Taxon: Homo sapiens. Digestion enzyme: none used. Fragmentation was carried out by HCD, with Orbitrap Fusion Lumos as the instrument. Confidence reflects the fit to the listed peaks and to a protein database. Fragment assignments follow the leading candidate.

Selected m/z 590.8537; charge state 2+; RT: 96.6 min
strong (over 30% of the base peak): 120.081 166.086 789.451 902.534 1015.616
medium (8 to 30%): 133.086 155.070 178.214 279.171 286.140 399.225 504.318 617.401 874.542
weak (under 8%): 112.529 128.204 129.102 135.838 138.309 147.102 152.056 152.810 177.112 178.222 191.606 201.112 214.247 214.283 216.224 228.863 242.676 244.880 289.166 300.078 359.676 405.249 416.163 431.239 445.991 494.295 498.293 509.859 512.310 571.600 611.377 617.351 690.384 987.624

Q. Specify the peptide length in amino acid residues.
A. 10 amino acid residues.

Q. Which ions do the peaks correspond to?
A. {"166.086": "y1", "279.171": "y2", "405.249": "b3", "504.318": "b4", "617.401": "b5", "789.451": "b7", "902.534": "b8", "1015.616": "b9", "874.542": "a8", "987.624": "a9", "286.140": "internal IGD", "399.225": "internal IGDL", "120.081": "imm(F)"}

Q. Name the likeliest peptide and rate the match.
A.
- KYLVIGDLLF, very strong

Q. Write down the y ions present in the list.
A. y1 and y2.

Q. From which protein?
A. Putative synaptogyrin-2 like protein (A8MWL6), residues 101 to 110; the same sequence is also encoded elsewhere (other genes: 1).

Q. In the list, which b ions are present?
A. b3, b4, b5, b7, b8 and b9.

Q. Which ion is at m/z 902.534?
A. m/z 902.534: b8, the first 8 residues (KYLVIGDL), charge 1+.